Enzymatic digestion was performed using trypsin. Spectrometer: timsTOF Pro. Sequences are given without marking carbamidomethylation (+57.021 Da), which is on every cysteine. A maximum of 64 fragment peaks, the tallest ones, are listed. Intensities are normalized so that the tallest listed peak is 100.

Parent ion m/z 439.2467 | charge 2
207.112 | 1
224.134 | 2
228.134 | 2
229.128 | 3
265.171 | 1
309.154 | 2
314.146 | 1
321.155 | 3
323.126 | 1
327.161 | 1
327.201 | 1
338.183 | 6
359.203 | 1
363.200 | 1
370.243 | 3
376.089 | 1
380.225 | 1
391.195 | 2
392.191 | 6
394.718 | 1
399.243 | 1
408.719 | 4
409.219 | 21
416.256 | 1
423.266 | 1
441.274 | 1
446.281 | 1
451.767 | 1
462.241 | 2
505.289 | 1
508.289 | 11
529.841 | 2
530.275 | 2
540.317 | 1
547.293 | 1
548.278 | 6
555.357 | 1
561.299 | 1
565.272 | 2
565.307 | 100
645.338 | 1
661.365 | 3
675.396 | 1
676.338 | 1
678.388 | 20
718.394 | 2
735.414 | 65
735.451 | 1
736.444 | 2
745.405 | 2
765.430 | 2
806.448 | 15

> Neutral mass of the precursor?
876.479 Da, i.e. (m/z − 1.00728) × 2.

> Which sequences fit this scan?
AAGLGVAYR
Confidence: 0.99

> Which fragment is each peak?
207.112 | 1 ?
224.134 | 2 ?
228.134 | 2 int(GLG)
229.128 | 3 ?
265.171 | 1 ?
309.154 | 2 ?
314.146 | 1 ?
321.155 | 3 y2-NH3
323.126 | 1 ?
327.161 | 1 ?
327.201 | 1 int(GLGV)
338.183 | 6 y2
359.203 | 1 ?
363.200 | 1 ?
370.243 | 3 ?
376.089 | 1 ?
380.225 | 1 ?
391.195 | 2 int(GVAY)
392.191 | 6 y3-NH3
394.718 | 1 ?
399.243 | 1 ?
408.719 | 4 ?
409.219 | 21 y3
416.256 | 1 ?
423.266 | 1 ?
441.274 | 1 ?
446.281 | 1 ?
451.767 | 1 ?
462.241 | 2 ?
505.289 | 1 ?
508.289 | 11 y4
529.841 | 2 ?
530.275 | 2 ?
540.317 | 1 b7
547.293 | 1 ?
548.278 | 6 y5-NH3
555.357 | 1 ?
561.299 | 1 ?
565.272 | 2 ?
565.307 | 100 y5
645.338 | 1 ?
661.365 | 3 y6-NH3
675.396 | 1 ?
676.338 | 1 ?
678.388 | 20 y6
718.394 | 2 y7-NH3
735.414 | 65 y7
735.451 | 1 ?
736.444 | 2 ?
745.405 | 2 ?
765.430 | 2 ?
806.448 | 15 y8

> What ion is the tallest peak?
At m/z 565.307: y5, corresponding to the last 5 residues (GVAYR), charge 1+.